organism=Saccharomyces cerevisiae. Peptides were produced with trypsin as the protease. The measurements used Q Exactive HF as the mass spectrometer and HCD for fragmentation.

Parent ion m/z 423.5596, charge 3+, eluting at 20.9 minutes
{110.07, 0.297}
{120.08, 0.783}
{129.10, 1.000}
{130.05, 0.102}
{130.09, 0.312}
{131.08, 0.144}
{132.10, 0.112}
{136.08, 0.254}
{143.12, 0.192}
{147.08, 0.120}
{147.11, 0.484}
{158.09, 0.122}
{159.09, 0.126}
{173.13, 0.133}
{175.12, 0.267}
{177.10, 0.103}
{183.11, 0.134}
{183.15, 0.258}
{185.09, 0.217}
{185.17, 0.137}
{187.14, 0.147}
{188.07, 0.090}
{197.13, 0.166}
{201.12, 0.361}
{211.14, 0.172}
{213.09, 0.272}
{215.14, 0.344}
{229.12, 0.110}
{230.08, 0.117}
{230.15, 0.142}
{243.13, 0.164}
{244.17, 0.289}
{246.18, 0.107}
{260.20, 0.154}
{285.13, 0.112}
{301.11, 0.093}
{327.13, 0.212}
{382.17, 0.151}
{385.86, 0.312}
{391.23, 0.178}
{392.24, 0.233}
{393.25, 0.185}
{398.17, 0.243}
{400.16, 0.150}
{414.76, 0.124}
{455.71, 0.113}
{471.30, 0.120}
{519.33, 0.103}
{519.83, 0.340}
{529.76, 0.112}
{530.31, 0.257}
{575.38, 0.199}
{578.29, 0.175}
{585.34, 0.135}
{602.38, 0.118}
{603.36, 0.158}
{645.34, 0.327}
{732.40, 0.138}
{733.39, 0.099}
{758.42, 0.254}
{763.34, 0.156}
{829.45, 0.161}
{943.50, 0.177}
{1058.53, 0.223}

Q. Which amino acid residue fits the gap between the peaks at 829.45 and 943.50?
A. That is a gap of 114.05, so it matches asparagine (N) (residue mass 114.04).

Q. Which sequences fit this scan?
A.
* LPDNAIDHFVK 0.99

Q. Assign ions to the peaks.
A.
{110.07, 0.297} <H immonium>
{120.08, 0.783} <F immonium>
{129.10, 1.000} <y1-H2O>
{130.05, 0.102} <?>
{130.09, 0.312} <y1-NH3>
{131.08, 0.144} <?>
{132.10, 0.112} <?>
{136.08, 0.254} <?>
{143.12, 0.192} <?>
{147.08, 0.120} <?>
{147.11, 0.484} <y1>
{158.09, 0.122} <?>
{159.09, 0.126} <?>
{173.13, 0.133} <?>
{175.12, 0.267} <?>
{177.10, 0.103} <?>
{183.11, 0.134} <?>
{183.15, 0.258} <a2>
{185.09, 0.217} <?>
{185.17, 0.137} <?>
{187.14, 0.147} <?>
{188.07, 0.090} <?>
{197.13, 0.166} <y3²⁺>
{201.12, 0.361} <?>
{211.14, 0.172} <b2>
{213.09, 0.272} <?>
{215.14, 0.344} <?>
{229.12, 0.110} <?>
{230.08, 0.117} <?>
{230.15, 0.142} <?>
{243.13, 0.164} <?>
{244.17, 0.289} <?>
{246.18, 0.107} <y2>
{260.20, 0.154} <?>
{285.13, 0.112} <?>
{301.11, 0.093} <internal-DNA>
{327.13, 0.212} <internal-PDN>
{382.17, 0.151} <?>
{385.86, 0.312} <y10³⁺>
{391.23, 0.178} <?>
{392.24, 0.233} <?>
{393.25, 0.185} <y3>
{398.17, 0.243} <internal-PDNA>
{400.16, 0.150} <internal-DHF>
{414.76, 0.124} <?>
{455.71, 0.113} <?>
{471.30, 0.120} <?>
{519.33, 0.103} <?>
{519.83, 0.340} <?>
{529.76, 0.112} <y9²⁺>
{530.31, 0.257} <y4>
{575.38, 0.199} <?>
{578.29, 0.175} <y10²⁺>
{585.34, 0.135} <?>
{602.38, 0.118} <?>
{603.36, 0.158} <?>
{645.34, 0.327} <y5>
{732.40, 0.138} <?>
{733.39, 0.099} <?>
{758.42, 0.254} <y6>
{763.34, 0.156} <?>
{829.45, 0.161} <y7>
{943.50, 0.177} <y8>
{1058.53, 0.223} <y9>